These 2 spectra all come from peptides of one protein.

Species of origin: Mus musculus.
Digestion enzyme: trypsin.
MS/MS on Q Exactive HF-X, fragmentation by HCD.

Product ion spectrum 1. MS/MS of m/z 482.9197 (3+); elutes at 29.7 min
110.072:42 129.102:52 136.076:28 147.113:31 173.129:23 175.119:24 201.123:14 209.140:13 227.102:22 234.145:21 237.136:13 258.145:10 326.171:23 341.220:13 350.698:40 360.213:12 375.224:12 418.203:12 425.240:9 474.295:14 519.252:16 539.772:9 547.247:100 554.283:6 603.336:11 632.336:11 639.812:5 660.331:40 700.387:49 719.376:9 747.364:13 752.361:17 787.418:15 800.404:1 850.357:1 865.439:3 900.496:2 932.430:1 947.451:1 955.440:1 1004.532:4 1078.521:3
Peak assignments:
y1-H2O+	129.102
y1+	147.113
int(LS-CO)	173.129
int(LS)	201.123
int(PE)	227.102
y2-H2O+	258.145
int(PEV)	326.171
y6++	350.698
y3+	375.224
b4+	418.203
int(PEVV)	425.240
y4+	474.295
a5+	519.252
b5+	547.247
int(PEVVE)	554.283
y5+	603.336
a6+	632.336
b6+	660.331
y6+	700.387
b7+	747.364
y7+	787.418
y8+	900.496
b9-H2O+	955.440
Match: RSSSELSPEVVEK [99%]

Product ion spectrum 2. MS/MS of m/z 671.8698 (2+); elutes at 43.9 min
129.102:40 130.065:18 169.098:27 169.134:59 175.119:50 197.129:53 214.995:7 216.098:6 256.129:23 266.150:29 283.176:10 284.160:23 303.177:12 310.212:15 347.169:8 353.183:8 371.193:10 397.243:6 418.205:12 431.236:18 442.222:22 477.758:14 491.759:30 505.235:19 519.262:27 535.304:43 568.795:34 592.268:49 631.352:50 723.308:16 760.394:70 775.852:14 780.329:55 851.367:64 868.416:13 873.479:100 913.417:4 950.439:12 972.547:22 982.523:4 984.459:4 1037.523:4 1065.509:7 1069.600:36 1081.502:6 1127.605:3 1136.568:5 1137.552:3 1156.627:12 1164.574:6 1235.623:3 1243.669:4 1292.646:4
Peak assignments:
b2-H2O+	169.098
int(PV-CO)	169.134
y1+	175.119
int(PV)	197.129
b3-H2O+	256.129
int(SPV-H2O)	266.150
int(SPV)	284.160
y2+	303.177
int(PVL)	310.212
b4-H2O+	353.183
b4+	371.193
int(SPVL)	397.243
y3+	431.236
y9++	535.304
y5+	631.352
y6+	760.394
y7+	873.479
y8+	972.547
y9+	1069.600
y10+	1156.627
y11+	1243.669
Match: VSSPVLETVQQR [99%]

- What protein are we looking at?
  Serine/arginine repetitive matrix protein 2 (Srrm2, Q8BTI8).